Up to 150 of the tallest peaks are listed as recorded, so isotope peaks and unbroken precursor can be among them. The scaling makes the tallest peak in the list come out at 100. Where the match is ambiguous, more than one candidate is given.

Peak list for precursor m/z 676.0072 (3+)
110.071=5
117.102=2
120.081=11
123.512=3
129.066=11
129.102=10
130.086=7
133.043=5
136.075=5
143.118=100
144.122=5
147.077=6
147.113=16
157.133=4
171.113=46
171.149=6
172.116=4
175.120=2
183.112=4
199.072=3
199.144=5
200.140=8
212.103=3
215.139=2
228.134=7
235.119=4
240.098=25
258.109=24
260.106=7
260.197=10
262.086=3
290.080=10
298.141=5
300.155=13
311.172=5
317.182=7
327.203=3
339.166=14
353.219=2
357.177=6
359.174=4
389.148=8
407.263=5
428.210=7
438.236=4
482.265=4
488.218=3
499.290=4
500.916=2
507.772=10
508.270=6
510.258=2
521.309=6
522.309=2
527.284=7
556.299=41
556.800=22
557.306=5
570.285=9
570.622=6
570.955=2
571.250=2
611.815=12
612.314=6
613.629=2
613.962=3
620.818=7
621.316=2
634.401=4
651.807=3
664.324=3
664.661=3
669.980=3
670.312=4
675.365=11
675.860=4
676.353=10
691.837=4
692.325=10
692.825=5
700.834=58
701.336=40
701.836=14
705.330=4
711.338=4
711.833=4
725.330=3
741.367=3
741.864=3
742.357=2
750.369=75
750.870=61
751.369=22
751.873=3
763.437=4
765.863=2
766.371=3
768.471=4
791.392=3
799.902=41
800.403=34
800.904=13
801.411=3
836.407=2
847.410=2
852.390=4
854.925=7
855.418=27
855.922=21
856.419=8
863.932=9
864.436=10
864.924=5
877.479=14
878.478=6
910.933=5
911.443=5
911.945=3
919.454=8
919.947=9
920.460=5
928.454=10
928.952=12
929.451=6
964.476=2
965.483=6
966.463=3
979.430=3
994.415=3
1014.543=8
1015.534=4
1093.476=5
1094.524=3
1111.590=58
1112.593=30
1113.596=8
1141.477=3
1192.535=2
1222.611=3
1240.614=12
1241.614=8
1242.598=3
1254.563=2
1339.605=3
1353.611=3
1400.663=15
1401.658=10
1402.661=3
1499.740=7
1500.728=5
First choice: GLEQVVC(cam)EPHNEINFLK
Est. probability: 99%
Alternatives: none close
Mods: carbamidomethylation on C7
Molecular formula: C89H140N24O28S
Error: +0.4 ppm
Explained intensity: 81%
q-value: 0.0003
Protein: Integrin subunit alpha 6 (Itga6, A0ABK0LL92)
Observed mass: 2025.000 Da
Peak labels: 147.113 = y1 +K; 260.197 = y2 +L; 407.263 = y3 +F; 521.309 = y4 +N; 763.437 = y6 +EI; 877.479 = y7 +N; 1014.543 = y8 +H; 507.772 = y8^2; 1111.590 = y9 +P; 556.299 = y9^2; 620.818 = y10^2 +E; 1400.663 = y11 +C(cam); 700.834 = y11^2; 1499.740 = y12 +V; 750.369 = y12^2; 799.902 = y13^2 +V; 863.932 = y14^2 +Q; 928.454 = y15^2 +E; 171.113 = b2 +GL; 300.155 = b3 +E; 428.210 = b4 +Q; 527.284 = b5 +V; 129.102 = y1-H2O; 130.086 = y1-NH3; 1222.611 = y10-H2O; 611.815 = y10-H2O^2; 692.325 = y11-NH3^2; 741.367 = y12-H2O^2; 791.392 = y13-NH3^2; 854.925 = y14-H2O^2; 855.418 = y14-NH3^2; 919.454 = y15-H2O^2; 510.258 = b5-NH3; 143.118 = a2; 499.290 = a5; 171.149 = internal-VV-CO; 199.144 = internal-VV; 200.140 = internal-QV-CO; 228.134 = internal-QV; 235.119 = internal-PH; 240.098 = internal-EQ-H2O; 258.109 = internal-EQ; 260.106 = internal-VC(cam); 262.086 = internal-C(cam)E-CO; 290.080 = internal-C(cam)E; 327.203 = internal-QVV; 339.166 = internal-EQV-H2O; 357.177 = internal-EQV; 359.174 = internal-VVC(cam); 389.148 = internal-VC(cam)E; 488.218 = internal-VVC(cam)E; 705.330 = internal-PHNEIN; 110.071 = imm. H; 120.081 = imm. F; 133.043 = imm. C(cam); 144.122 = a2+i; 172.116 = b2+i; 508.270 = y8^2+i; 522.309 = y4+i; 556.800 = y9^2+i; 557.306 = y9^2+2i; 612.314 = y10-H2O^2+i; 621.316 = y10^2+i; 692.825 = y11-NH3^2+i; 701.336 = y11^2+i; 701.836 = y11^2+2i; 741.864 = y12-H2O^2+i; 750.870 = y12^2+i; 751.369 = y12^2+2i; 751.873 = y12^2+3i; 800.403 = y13^2+i; 800.904 = y13^2+2i; 801.411 = y13^2+3i; 855.922 = y14-NH3^2+i; 856.419 = y14-NH3^2+2i; 864.436 = y14^2+i; 878.478 = y7+i; 928.952 = y15^2+i; 929.451 = y15^2+2i; 1112.593 = y9+i; 1113.596 = y9+2i; 1401.658 = y11+i; 1402.661 = y11+2i

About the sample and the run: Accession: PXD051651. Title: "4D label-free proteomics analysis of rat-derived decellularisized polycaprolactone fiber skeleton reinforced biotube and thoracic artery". The biological material was derived from Rattus norvegicus. Decellularized scaffolds trypsin-digested; peptides separated on EASY-nLC 1000 nano-UHPLC, NSI ionization, analysed label-free (4D) on Orbitrap Exploris 480. Sample details: material: decellularized polycaprolactone fiber reinforced biotube. Digestion: trypsin. The technique used to fragment the peptides was HCD.